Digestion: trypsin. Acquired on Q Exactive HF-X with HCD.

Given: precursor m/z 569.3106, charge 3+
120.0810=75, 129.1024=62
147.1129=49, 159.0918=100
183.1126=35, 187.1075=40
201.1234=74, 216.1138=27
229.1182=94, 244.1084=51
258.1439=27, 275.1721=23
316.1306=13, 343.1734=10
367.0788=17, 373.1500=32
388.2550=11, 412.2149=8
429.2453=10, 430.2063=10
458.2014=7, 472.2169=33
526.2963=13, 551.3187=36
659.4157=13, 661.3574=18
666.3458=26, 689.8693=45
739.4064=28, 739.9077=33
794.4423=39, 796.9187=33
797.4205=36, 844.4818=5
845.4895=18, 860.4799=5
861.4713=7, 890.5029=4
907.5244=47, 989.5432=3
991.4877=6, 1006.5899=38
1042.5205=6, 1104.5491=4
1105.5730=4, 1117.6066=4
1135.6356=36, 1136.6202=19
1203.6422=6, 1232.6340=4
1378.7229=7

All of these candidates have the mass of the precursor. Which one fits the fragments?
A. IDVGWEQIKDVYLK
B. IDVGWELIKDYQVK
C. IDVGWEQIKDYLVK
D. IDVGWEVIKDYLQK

IDVGWEVIKDYLQK (D).

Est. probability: 0.99
Peaks accounted for:
| m/z | ion |
|---|---|
| 129.1024 | y1-H2O |
| 147.1129 | y1 |
| 159.0918 | imm W |
| 201.1234 | a2 |
| 216.1138 | int GW-CO |
| 229.1182 | b2 |
| 244.1084 | int GW |
| 258.1439 | y2-NH3 |
| 275.1721 | y2 |
| 316.1306 | int WE |
| 343.1734 | int VGW |
| 373.1500 | int GWE |
| 388.2550 | y3 |
| 458.2014 | int DVGW |
| 472.2169 | int VGWE |
| 551.3187 | y4 |
| 661.3574 | y10^2 |
| 666.3458 | y5 |
| 689.8693 | y11^2 |
| 739.4064 | y12^2 |
| 739.9077 | y12^2 isotope |
| 794.4423 | y6 |
| 796.9187 | y13^2 |
| 797.4205 | y13^2 isotope |
| 890.5029 | y7-NH3 |
| 907.5244 | y7 |
| 1006.5899 | y8 |
| 1135.6356 | y9 |